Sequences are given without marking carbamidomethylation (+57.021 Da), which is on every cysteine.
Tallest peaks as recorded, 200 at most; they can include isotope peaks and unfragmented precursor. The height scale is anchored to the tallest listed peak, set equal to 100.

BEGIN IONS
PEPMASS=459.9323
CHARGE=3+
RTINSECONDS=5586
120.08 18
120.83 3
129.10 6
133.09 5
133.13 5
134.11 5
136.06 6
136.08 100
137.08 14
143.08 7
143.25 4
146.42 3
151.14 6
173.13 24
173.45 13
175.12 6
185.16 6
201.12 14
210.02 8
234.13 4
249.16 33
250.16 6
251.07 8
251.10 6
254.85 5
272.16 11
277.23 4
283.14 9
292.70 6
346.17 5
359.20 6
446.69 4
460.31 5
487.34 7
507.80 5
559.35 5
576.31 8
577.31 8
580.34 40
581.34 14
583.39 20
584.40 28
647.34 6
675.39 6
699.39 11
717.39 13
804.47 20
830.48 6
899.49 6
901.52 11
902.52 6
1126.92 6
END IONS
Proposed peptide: LYSLALHPNAFK[+4.0251] - 98%
Modifications: a SILAC label on K12
Monoisotopic mass: 1376.7754 Da
Mass error: -0.3 ppm
Source protein: DNA-dependent protein kinase catalytic subunit (PRKDC, P78527)
Location: 1063-1074
Protein's organism: Homo sapiens
Measured neutral mass: 1376.775 Da
Fragment assignments: 120.08 [imm. F], 133.13 [y1-H2O], 134.11 [y1-NH3], 136.08 [imm. Y], 137.08 [imm. Y isotope], 151.14 [y1], 173.13 [int(SL-CO)], 201.12 [int(SL)], 249.16 [a2], 250.16 [a2 isotope], 251.10 [int(YS)], 272.16 [int(SLA)], 283.14 [int(PNA)], 346.17 [b3-H2O], 359.20 [y6(2+)], 507.80 [y9(2+)], 580.34 [y5], 581.34 [y5 isotope], 717.39 [y6], 830.48 [y7], 901.52 [y8], 902.52 [y8 isotope]

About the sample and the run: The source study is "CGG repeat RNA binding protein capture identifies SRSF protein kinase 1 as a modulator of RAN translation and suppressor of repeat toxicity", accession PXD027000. This one is from Homo sapiens. Experimental condition: strain: HEK293T; material: cells; extract: FLAG pull-down of PP7-tagged RNA. Digestion protease: trypsin. Acquisition: HCD on Orbitrap Fusion.